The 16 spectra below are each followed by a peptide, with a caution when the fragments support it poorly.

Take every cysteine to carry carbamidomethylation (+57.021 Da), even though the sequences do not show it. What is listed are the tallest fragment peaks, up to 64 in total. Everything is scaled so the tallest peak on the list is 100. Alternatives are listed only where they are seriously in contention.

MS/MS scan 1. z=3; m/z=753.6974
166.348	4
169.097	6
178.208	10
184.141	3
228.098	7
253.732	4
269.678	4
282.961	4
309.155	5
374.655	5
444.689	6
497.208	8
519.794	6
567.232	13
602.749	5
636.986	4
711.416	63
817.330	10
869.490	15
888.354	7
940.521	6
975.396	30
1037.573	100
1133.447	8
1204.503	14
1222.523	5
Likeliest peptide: SHEHDAASASASAPASAPASAPLR - 90%
Mods: none | Elemental formula: C93H147N31O35 | Cleavages seen: 6 of 23 | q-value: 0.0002 | Organism: Trichoplusia ni
Fragment matches: 169.097 = int(AP); 374.655 = b7^2+; 444.689 = b9-H2O^2+; 497.208 = b10^2+; 567.232 = b12-H2O^2+; 602.749 = b13-H2O^2+; 711.416 = y7; 817.330 = b8-H2O; 869.490 = y9; 888.354 = b9-H2O; 940.521 = y10; 975.396 = b10-H2O; 1037.573 = y11; 1133.447 = b12-H2O; 1204.503 = b13-H2O; 1222.523 = b13

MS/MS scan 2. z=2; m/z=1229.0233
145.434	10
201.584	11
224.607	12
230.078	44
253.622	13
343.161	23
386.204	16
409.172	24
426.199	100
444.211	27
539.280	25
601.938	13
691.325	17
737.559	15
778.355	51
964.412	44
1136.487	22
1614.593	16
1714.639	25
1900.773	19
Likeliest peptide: DNLTLWTSDM[Oxidation]QGDGESGETEQK - 90%
Mods: oxidation on M10 | Elemental formula: C99H153N27O44S | Cleavages seen: 9 of 21 | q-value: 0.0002
Fragment matches: 230.078 = b2; 343.161 = b3; 386.204 = y3-H2O; 426.199 = b4-H2O; 444.211 = b4; 539.280 = b5-H2O; 691.325 = y6; 778.355 = y7; 964.412 = y9; 1136.487 = y11; 1714.639 = y16; 1900.773 = y17

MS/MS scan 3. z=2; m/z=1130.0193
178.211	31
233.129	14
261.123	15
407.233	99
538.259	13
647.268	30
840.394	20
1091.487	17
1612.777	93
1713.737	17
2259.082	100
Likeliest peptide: KEMEEPFEASQIGSSAMPYK - 90%
Mods: none | Elemental formula: C98H151N23O34S2 | Cleavages seen: 5 of 19 | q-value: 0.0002
Fragment matches: 233.129 = int(PY-CO); 261.123 = int(PY); 407.233 = y3; 538.259 = y4; 647.268 = b5; 840.394 = y8; 1091.487 = b9; 1612.777 = y15

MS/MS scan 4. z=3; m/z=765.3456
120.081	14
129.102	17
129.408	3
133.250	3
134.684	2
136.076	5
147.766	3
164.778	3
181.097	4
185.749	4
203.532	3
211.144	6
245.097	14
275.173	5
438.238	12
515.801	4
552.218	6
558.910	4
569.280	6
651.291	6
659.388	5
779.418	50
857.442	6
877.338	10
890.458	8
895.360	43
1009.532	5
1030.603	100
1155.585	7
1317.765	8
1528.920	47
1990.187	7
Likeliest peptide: NGHNEVDEPM[Oxidation]FTQPLMYQK - 90%
Mods: oxidation on M10 | Elemental formula: C99H148N26O33S2 | Cleavages seen: 8 of 18 | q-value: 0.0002 | Organism: Trichoplusia ni
Fragment matches: 120.081 = imm(F); 129.102 = y1-H2O; 136.076 = imm(Y); 211.144 = int(PL); 245.097 = int(PM[Oxidation]); 275.173 = y2; 438.238 = y3; 552.218 = b5; 569.280 = y4; 651.291 = b6; 779.418 = y6; 890.458 = y7-NH3; 895.360 = b8; 1155.585 = y9

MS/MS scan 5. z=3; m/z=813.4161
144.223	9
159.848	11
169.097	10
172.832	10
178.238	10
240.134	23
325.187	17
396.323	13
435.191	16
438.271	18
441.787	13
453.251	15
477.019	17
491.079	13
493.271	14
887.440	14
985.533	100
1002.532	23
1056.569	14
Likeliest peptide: LSSM[Oxidation]PVGGAAPAAAGGAAPAAAAAEEKK - 60%
Fragment matches: 169.097 = int(AP); 240.134 = int(AAP); 435.191 = b4; 493.271 = y10^2+; 887.440 = b10; 985.533 = y10; 1002.532 = y24^2+; 1056.569 = y11

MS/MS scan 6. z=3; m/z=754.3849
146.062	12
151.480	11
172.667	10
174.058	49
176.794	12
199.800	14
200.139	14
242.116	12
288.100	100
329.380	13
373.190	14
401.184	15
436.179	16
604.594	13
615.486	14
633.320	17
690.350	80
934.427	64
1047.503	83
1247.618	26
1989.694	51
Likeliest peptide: [Acetyl]-MNITSAAGIISLLDEPMSEVK - 90%
Mods: acetylation on the N-terminus | Elemental formula: C97H165N23O34S2 | Cleavages seen: 7 of 20 | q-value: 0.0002 | Organism: Spodoptera frugiperda
Fragment matches: 146.062 = a1; 174.058 = b1; 288.100 = b2; 373.190 = a3; 401.184 = b3; 690.350 = y6; 934.427 = y8; 1047.503 = y9; 1247.618 = y11

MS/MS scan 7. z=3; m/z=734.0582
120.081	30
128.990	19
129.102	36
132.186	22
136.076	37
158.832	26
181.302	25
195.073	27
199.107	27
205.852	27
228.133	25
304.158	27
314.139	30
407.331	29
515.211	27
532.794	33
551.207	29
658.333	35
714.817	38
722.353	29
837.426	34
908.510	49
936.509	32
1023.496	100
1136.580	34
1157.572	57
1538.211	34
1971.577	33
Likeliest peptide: GKRPVPTAEQLDAELDAYVK - 60%
Fragment matches: 129.102 = y1-H2O; 136.076 = imm(Y); 532.794 = b10^2+; 837.426 = y7; 1023.496 = y9; 1136.580 = y10

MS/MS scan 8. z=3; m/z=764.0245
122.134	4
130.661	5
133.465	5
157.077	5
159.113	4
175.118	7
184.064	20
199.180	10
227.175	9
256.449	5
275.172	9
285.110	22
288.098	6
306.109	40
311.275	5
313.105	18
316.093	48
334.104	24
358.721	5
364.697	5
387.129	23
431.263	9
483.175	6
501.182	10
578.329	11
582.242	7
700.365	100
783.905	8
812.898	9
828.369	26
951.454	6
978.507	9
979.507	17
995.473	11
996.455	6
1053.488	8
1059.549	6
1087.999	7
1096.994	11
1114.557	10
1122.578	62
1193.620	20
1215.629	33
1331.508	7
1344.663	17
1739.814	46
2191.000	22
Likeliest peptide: VSNSYDMFMRGEEILSGAQR - 90%
Mods: none | Elemental formula: C96H152N28O33S2 | Cleavages seen: 7 of 19 | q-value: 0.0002
Fragment matches: 159.113 = a2; 175.118 = y1; 812.898 = y14^2+; 995.473 = y17^2+; 1059.549 = y10; 1215.629 = y11; 1739.814 = y15; 2191.000 = y19

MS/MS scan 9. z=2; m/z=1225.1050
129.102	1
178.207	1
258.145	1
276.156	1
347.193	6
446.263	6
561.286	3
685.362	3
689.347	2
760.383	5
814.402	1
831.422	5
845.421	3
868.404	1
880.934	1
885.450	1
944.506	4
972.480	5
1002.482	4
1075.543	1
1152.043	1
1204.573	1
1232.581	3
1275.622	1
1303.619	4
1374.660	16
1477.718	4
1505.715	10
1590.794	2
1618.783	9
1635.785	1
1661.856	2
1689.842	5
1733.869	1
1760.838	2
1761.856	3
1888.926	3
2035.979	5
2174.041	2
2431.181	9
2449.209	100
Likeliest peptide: VKADRDEASPYAAMLAAQDVAEK - 99%
Mods: none | Elemental formula: C104H169N29O37S | Cleavages seen: 17 of 22 | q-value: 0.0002
Fragment matches: 129.102 = y1-H2O; 258.145 = y2-H2O; 276.156 = y2; 347.193 = y3; 446.263 = y4; 561.286 = y5; 685.362 = b6; 689.347 = y6; 760.383 = y7; 814.402 = b7; 831.422 = y8; 845.421 = b16^2+; 868.404 = b8-NH3; 880.934 = b17^2+; 885.450 = b8; 944.506 = y9; 972.480 = b9; 1002.482 = b19^2+; 1075.543 = y10; 1152.043 = b22^2+; 1232.581 = b11; 1303.619 = b12; 1374.660 = b13; 1477.718 = y14; 1505.715 = b14; 1590.794 = a15; 1618.783 = b15; 1635.785 = y16; 1689.842 = b16; 1760.838 = b17; 1888.926 = b18; 2035.979 = y19; 2174.041 = b21; 2449.209 = p

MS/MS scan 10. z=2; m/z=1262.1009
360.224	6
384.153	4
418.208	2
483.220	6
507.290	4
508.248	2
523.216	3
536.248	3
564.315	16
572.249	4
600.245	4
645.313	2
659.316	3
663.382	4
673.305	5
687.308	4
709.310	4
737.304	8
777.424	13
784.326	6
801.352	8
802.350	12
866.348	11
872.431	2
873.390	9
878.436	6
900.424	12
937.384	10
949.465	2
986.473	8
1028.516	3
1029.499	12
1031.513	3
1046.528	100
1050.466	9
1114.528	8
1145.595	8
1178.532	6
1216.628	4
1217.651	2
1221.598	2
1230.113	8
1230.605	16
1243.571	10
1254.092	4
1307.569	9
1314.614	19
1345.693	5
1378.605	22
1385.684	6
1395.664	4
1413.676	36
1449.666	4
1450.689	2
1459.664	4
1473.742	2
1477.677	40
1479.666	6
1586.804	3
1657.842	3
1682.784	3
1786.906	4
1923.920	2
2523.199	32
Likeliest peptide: SVEM[Oxidation]HHEALQEAVPGDNVGFNVK - 99%
Mods: oxidation on M4 | Elemental formula: C108H167N31O37S | Cleavages seen: 15 of 22 | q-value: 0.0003
Fragment matches: 360.224 = y3; 384.153 = int(PGDN); 418.208 = int(NVGF); 483.220 = int(PGDNV); 507.290 = y4; 536.248 = b5-CH4SO; 564.315 = y5; 572.249 = a5; 600.245 = b5; 663.382 = y6; 673.305 = b6-CH4SO; 709.310 = a6; 737.304 = b6; 777.424 = y7; 802.350 = b7-CH4SO; 866.348 = b7; 873.390 = b8-CH4SO; 937.384 = b8; 949.465 = y9; 986.473 = b9-CH4SO; 1028.516 = y10-H2O; 1029.499 = y10-NH3; 1046.528 = y10; 1050.466 = b9; 1114.528 = b10-CH4SO; 1145.595 = y11; 1178.532 = b10; 1216.628 = y12; 1243.571 = b11-CH4SO; 1307.569 = b11; 1314.614 = b12-CH4SO; 1378.605 = b12; 1413.676 = b13-CH4SO; 1459.664 = b13-H2O; 1473.742 = y14; 1477.677 = b13; 1586.804 = y15; 1657.842 = y16; 1682.784 = b16-CH4SO; 1786.906 = y17; 2523.199 = p

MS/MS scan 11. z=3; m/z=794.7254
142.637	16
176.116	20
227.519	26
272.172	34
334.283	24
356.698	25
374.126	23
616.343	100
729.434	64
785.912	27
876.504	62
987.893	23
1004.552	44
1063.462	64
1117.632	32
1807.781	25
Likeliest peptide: VAM[Oxidation]QDATAQMAMLQFISSGLPR - 35%; alternatively VAMQDATAQM[Oxidation]AMLQFISSGLPR - 30%; alternatively VAMQDATAQMAM[Oxidation]LQFISSGLPR - 25%
These differ only in where the modification sits.
Fragment matches for the first candidate: 272.172 = y2; 356.698 = y7-NH3^2+; 616.343 = y6; 729.434 = y7; 876.504 = y8; 1004.552 = y9; 1063.462 = b10; 1117.632 = y10

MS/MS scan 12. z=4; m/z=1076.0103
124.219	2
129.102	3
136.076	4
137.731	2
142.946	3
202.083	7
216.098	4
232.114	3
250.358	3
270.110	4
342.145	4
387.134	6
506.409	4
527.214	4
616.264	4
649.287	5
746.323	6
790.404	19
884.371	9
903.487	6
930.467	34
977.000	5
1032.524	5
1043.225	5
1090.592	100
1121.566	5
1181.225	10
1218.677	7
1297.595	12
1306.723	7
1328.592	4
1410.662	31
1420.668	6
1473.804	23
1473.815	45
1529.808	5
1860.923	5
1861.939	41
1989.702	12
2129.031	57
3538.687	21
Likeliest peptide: SNTGGQAFPQCVFDHWQVLPGDPCEPASKPYVVVQETR - 60%
Fragment matches: 136.076 = imm(Y); 202.083 = b2; 216.098 = int(NT); 270.110 = int(PGD); 342.145 = b4-H2O; 387.134 = int(PCE); 527.214 = b6-H2O; 616.264 = b7; 930.467 = y16^2+; 1090.592 = y9; 1121.566 = y20^2+; 1218.677 = y10; 1473.804 = y13; 2129.031 = y19; 3538.687 = y30

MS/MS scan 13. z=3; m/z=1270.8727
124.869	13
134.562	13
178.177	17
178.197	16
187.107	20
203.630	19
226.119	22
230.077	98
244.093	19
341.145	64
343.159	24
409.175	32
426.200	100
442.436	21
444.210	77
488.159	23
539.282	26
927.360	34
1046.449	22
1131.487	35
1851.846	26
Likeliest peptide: DNLTLWTSDMQGDGESGETEQKEQPQDVEDQDVS - 60%
Fragment matches: 187.107 = y2-H2O; 226.119 = int(QP); 230.077 = b2; 244.093 = int(QD); 341.145 = int(PQD); 343.159 = b3; 426.200 = b4-H2O; 444.210 = b4; 488.159 = int(EDQD); 539.282 = b5-H2O; 1131.487 = y10

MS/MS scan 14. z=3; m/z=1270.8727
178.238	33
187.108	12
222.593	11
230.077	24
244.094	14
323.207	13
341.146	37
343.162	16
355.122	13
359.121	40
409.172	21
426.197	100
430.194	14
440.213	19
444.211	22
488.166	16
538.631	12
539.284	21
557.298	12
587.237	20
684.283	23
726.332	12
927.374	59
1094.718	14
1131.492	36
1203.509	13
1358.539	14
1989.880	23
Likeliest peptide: DNLTLWTSDMQGDGESGETEQKEQPQDVEDQDVS - 60%
Fragment matches: 187.108 = y2-H2O; 230.077 = b2; 244.094 = int(QD); 341.146 = int(PQD); 343.162 = b3; 359.121 = int(DQD); 426.197 = b4-H2O; 430.194 = y4-H2O; 440.213 = int(PQDV); 444.211 = b4; 488.166 = int(EDQD); 539.284 = b5-H2O; 557.298 = b5; 684.283 = int(PQDVED); 1131.492 = y10; 1203.509 = b22-NH3^2+

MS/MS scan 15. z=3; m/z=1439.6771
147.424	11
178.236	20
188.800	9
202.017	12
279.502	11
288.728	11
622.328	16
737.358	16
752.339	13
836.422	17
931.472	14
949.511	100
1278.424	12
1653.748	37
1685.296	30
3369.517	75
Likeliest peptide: HSNALVDVLPPEADSSISM[Oxidation]LQADEKPDVQYSDIGGMDTQK - 60%
Fragment matches: 622.328 = b6; 737.358 = b7; 836.422 = b8; 949.511 = b9; 1653.748 = y15

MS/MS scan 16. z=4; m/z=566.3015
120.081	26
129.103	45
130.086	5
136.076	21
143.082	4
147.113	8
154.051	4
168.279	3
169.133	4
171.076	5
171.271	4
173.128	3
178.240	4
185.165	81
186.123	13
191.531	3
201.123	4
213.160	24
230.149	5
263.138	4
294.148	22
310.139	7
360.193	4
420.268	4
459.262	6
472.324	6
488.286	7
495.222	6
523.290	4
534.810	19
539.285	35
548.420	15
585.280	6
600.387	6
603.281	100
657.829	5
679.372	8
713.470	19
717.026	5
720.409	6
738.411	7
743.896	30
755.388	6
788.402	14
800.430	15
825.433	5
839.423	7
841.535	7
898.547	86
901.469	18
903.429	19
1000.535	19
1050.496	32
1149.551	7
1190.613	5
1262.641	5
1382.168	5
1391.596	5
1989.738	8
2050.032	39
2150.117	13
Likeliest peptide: LVENGIKPVYVFDGKPPDM[Oxidation]K - 90%
Mods: oxidation on M19 | Elemental formula: C104H164N24O30S | Cleavages seen: 9 of 19 | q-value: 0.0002
Fragment matches: 120.081 = imm(F); 129.103 = y1-H2O; 130.086 = y1-NH3; 136.076 = imm(Y); 147.113 = y1; 185.165 = a2; 186.123 = int(GK); 213.160 = b2; 230.149 = y2-CH4SO; 263.138 = int(VY); 294.148 = y2; 310.139 = int(PPD); 360.193 = int(PVY); 459.262 = int(PVYV); 488.286 = int(KPVY); 539.285 = y5-CH4SO; 585.280 = y5-H2O; 603.281 = y5; 717.026 = y19^3+; 788.402 = y7; 839.423 = y8-CH4SO; 903.429 = y8; 1050.496 = y9; 1149.551 = y10; 2050.032 = y18

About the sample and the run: The study covers Spodoptera frugiperda and Trichoplusia ni. The digest was prepared with trypsin. Fragment m/z values are singly charged equivalents where a charge could be assigned, and as recorded otherwise.